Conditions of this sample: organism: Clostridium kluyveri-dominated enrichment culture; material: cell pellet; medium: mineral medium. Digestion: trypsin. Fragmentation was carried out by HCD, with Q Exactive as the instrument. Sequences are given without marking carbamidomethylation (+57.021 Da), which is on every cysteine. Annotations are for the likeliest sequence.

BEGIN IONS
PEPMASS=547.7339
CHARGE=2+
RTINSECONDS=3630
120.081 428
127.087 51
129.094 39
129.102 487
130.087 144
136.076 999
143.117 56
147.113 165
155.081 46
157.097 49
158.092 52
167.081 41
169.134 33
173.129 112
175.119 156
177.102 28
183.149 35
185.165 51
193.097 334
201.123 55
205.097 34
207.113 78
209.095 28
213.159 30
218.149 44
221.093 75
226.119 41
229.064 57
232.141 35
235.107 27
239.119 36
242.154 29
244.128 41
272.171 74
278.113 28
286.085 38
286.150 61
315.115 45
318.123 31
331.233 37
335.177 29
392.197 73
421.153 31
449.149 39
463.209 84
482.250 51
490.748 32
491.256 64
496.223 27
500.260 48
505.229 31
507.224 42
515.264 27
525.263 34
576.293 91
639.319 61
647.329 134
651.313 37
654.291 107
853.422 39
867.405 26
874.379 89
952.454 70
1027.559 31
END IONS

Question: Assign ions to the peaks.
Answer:
- y1 +K, 147.11
- y3 +GM, 335.18
- y4 +G, 392.20
- y5 +D, 507.22
- y6 +F, 654.29
- y8 +GY, 874.38
- b2 +GY, 221.09
- b3 +G, 278.11
- y1-H2O, 129.10
- y1-NH3, 130.09
- a2, 193.10
- immonium F, 120.08
- immonium Y, 136.08

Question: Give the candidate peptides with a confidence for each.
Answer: GYGYFDGGMK
Estimated probability: 0.99
Could also be: none

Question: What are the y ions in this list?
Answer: y1, y3, y4, y5, y6 and y8.